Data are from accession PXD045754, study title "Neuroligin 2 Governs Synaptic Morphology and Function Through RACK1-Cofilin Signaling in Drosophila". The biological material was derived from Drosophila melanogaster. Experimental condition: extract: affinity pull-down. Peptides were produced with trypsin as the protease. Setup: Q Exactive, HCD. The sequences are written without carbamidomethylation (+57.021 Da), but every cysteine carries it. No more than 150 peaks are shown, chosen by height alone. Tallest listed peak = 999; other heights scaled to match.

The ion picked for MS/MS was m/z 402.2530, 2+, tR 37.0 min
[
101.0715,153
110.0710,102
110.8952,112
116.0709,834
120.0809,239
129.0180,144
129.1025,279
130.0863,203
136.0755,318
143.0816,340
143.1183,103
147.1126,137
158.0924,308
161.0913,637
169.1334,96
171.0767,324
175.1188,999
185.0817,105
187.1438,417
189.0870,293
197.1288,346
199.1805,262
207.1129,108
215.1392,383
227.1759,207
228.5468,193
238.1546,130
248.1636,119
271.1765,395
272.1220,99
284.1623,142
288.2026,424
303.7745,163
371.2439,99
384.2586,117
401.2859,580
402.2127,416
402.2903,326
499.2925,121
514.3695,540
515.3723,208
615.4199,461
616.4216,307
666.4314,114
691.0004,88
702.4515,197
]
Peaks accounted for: 175.1188 [y1+]; 288.2026 [y2+]; 514.3695 [y4+]; 615.4199 [y5+]; 702.4515 [y6+]; 189.0870 [b2+]; 158.0924 [y1-NH3+]; 271.1765 [y2-NH3+]; 384.2586 [y3-NH3+]; 171.0767 [b2-H2O+]; 272.1220 [b3-H2O+]; 161.0913 [a2+]; 187.1438 [int TL-CO]; 197.1288 [int TL-H2O]; 199.1805 [int LI-CO]; 215.1392 [int TL]; 227.1759 [int LI]; 515.3723 [y4+ M+1]; 616.4216 [y5+ M+1]
Sequence: TSTLILR, 85% / TSTILIR, 15%
Molecular formula: C35H66N10O11; Monoisotopic mass: 802.4913 Da; Explained intensity: 55%; Neutral mass: 802.491 Da; Order not shown by the fragments: none